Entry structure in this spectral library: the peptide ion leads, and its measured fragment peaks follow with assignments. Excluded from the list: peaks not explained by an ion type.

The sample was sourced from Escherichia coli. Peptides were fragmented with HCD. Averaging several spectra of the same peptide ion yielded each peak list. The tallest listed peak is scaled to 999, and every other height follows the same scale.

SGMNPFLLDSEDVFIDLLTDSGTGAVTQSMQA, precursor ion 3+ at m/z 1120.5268
246.0903 102 internal MN
260.1062 228 internal MQ
276.1012 90 b3
299.1348 186 internal TQS-H2O
317.1458 195 internal TQS
349.1540 223 y3
358.2120 137 internal PFL
376.1866 634 internal FID
390.1437 396 b4
436.1860 174 y4
448.1869 87 internal TQSM
564.2440 176 y5
586.3258 162 internal PFLLD
617.2376 217 b6-NH3
634.2648 270 b6
665.2911 390 y6
719.3501 101 a7
729.3351 148 b7-H2O
730.3220 465 b7-NH3
747.3477 741 b7
764.3597 101 y7
832.4363 106 a8
842.4164 125 b8-H2O
843.4084 257 b8-NH3
860.4324 906 b8
892.4190 112 y9
975.4604 302 b9
1050.4872 166 y11
1062.4940 85 b10
1137.5179 91 y12
1191.5409 123 b11
1306.5612 474 b12
1353.5959 86 y14
1387.6207 174 b13-H2O
1388.6196 178 b13-H2O 13C
1405.6302 999 b13
1534.6903 98 b14-H2O
1535.6844 105 b14-NH3
1552.6989 437 b14
1665.7850 167 b15
1780.8075 368 b16
1893.9027 99 b17
How sure: 99%

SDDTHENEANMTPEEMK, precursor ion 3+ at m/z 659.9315
147.1127 293 y1
175.0711 136 a2
199.1074 252 internal TP
203.0661 151 b2
205.0988 60 internal MT-CO
227.1024 432 internal PE
233.0945 80 internal MT
239.1137 135 internal TH
246.0899 64 internal NM
259.0919 80 internal EE
267.1080 71 internal HE
278.1531 300 y2
317.1494 138 y5^2
328.1504 81 internal TPE
354.1399 70 internal DTH
356.1446 681 internal PEE
368.1558 61 internal THE
389.1849 266 y3-H2O
407.1951 151 y3
457.1924 82 internal TPEE
464.6674 62 b8^2
469.1683 58 internal DDTH
483.1827 64 internal DTHE
487.1853 154 internal PEEM
510.1937 111 internal HENE
519.2148 79 y4-NH3
528.2038 131 a5
536.2381 116 y4
538.1884 78 b5-H2O
556.1983 153 b5
615.2782 57 y5-H2O
633.2913 999 y5
685.2413 239 b6
734.3385 297 y6
799.2859 195 b7
865.3777 120 y7
928.3284 280 b8
979.4219 130 y8
999.3632 168 b9
1096.3867 57 b10-NH3
1113.4073 171 b10
How sure: 99%